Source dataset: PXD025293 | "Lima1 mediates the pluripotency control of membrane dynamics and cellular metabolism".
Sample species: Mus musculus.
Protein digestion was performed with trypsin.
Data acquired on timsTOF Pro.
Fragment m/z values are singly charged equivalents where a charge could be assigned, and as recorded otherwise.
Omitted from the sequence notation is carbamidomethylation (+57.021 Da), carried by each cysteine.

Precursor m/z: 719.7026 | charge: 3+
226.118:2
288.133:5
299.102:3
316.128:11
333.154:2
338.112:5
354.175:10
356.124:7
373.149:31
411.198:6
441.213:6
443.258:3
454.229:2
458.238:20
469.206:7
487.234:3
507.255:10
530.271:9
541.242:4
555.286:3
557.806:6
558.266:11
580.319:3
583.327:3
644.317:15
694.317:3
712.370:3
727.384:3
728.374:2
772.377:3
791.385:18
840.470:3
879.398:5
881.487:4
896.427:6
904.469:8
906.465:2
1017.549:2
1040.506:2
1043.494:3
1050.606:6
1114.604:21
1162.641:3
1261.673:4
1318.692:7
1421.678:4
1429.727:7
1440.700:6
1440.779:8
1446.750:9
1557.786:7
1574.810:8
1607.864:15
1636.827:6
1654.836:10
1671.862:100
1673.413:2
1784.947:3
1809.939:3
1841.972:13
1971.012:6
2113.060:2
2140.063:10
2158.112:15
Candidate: WEGLPQQGFPIIFHGVM(ox)GK, high, 99%
Chemical formula: C102H149N25O25S; Theoretical neutral mass: 2156.0877 Da; Mass error: -0.8 ppm; Intensity explained: 72%; Cleavages seen: 14 of 18
Annotated peaks:
226.118:2 [internal PQ]
288.133:5 [a2]
299.102:3 [?]
316.128:11 [b2]
333.154:2 [internal QGF]
338.112:5 [?]
354.175:10 [internal PQQ]
356.124:7 [?]
373.149:31 [b3]
411.198:6 [internal PQQG]
441.213:6 [?]
443.258:3 [y5-CH4SO]
454.229:2 [?]
458.238:20 [?]
469.206:7 [?]
487.234:3 [?]
507.255:10 [y5]
530.271:9 [?]
541.242:4 [?]
555.286:3 [?]
557.806:6 [y10²⁺]
558.266:11 [internal PQQGF]
580.319:3 [y6-CH4SO]
583.327:3 [?]
644.317:15 [y6]
694.317:3 [b6-NH3]
712.370:3 [?]
727.384:3 [y7-CH4SO]
728.374:2 [?]
772.377:3 [?]
791.385:18 [y7]
840.470:3 [y8-CH4SO]
879.398:5 [b8-NH3]
881.487:4 [?]
896.427:6 [b8]
904.469:8 [y8]
906.465:2 [?]
1017.549:2 [y9]
1040.506:2 [?]
1043.494:3 [b9]
1050.606:6 [y10-CH4SO]
1114.604:21 [y10]
1162.641:3 [?]
1261.673:4 [y11]
1318.692:7 [y12]
1421.678:4 [?]
1429.727:7 [y13-NH3]
1440.700:6 [?]
1440.779:8 [?]
1446.750:9 [y13]
1557.786:7 [y14-NH3]
1574.810:8 [y14]
1607.864:15 [y15-CH4SO]
1636.827:6 [?]
1654.836:10 [y15-NH3]
1671.862:100 [y15]
1673.413:2 [?]
1784.947:3 [y16]
1809.939:3 [?]
1841.972:13 [y17]
1971.012:6 [y18]
2113.060:2 [?]
2140.063:10 [?]
2158.112:15 [?]